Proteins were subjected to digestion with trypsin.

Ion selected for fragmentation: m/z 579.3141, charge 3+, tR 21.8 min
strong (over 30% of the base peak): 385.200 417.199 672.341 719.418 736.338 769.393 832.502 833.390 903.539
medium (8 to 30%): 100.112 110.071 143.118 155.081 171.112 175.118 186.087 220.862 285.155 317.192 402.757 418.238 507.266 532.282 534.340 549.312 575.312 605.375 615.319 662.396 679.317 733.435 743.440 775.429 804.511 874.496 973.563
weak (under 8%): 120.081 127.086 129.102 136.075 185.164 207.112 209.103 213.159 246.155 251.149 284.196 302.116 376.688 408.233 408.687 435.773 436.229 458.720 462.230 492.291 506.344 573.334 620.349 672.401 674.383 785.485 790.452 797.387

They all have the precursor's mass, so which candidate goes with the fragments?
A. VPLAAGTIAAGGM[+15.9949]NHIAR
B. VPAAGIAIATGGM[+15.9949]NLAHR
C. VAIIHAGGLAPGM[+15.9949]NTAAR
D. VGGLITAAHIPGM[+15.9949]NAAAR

The answer is VAIIHAGGLAPGM[+15.9949]NTAAR, option C. Matching the b and y ions to the spectrum gives 2 for A, 1 for B, 17 for C and 3 for D.

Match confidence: 0.99
Peak annotations:
* 417.199 = y8^2
* 769.393 = y8-CH4SO
* 832.502 = b9
* 833.390 = y8
* 672.341 = y7-CH4SO
* 385.200 = y8-CH4SO^2
* 736.338 = y7
* 719.418 = b8
* 903.539 = b10
* 186.087 = internal AGG
* 532.282 = y5
* 175.118 = y1
* 155.081 = internal PG
* 605.375 = b6
* 804.511 = a9
* 110.071 = imm. H
* 615.319 = y6-CH4SO
* 143.118 = a2
* 171.112 = b2
* 534.340 = b5
* 679.317 = y6
* 317.192 = y3
* 418.238 = y4
* 662.396 = b7
* 284.196 = b3
* 302.116 = internal PGM[+15.9949]
* 408.687 = y8-NH3^2
* 506.344 = a5
* 127.086 = internal PG-CO
* 246.155 = y2
* 251.149 = internal IH
* 209.103 = internal HA